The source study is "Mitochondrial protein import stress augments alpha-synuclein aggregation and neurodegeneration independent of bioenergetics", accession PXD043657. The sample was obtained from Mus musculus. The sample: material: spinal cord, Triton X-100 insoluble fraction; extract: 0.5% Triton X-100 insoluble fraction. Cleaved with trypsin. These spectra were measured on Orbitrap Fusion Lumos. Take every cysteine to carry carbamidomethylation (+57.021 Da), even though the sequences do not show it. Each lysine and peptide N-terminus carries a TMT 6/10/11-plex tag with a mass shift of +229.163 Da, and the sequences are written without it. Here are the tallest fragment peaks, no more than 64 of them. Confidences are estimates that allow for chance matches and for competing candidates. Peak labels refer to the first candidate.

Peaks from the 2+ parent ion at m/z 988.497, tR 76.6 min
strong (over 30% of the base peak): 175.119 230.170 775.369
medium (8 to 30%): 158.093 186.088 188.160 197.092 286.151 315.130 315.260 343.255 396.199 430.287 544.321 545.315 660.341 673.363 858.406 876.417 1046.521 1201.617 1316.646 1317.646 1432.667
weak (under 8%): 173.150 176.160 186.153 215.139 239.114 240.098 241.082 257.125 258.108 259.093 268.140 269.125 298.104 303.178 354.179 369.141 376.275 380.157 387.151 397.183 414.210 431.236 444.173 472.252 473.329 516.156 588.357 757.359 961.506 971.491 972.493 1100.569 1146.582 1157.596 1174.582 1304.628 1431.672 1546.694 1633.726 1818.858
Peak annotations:
158.09  y1-17
175.12  y1
186.09  internal GQ
215.14  internal TI
230.17  cleaved tag
240.10  internal QE-18
241.08  internal EE-18
257.13  internal QQ
258.11  internal QE
259.09  internal EE
286.15  y2-17
303.18  y2
315.13  internal GQE
315.26  a1
343.26  b1
369.14  internal QEE-18
387.15  internal QEE
414.21  y3-17
430.29  b2
431.24  y3
444.17  internal GQEE
544.32  y4
545.32  b3
660.34  b4
673.36  y5
757.36  b5-18
775.37  b5
858.41  b6-18
876.42  b6
971.49  b7-18
972.49  b7-18 M+1
1046.52  b8
1100.57  y9
1146.58  a9
1174.58  b9
1201.62  y10
1316.65  y11
1317.65  y11 M+1
1431.67  y12
1432.67  b11
1546.69  y13
1633.73  y14
Match: LSDDN(+0.98)TIGQEEIQQR (confidence 99%)
Modifications: deamidation on N5
Theoretical neutral mass: 1974.9697 Da
Matched intensity: 81%
Backbone bonds with an ion: 13 of 14
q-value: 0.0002
Protein's organism: Mus musculus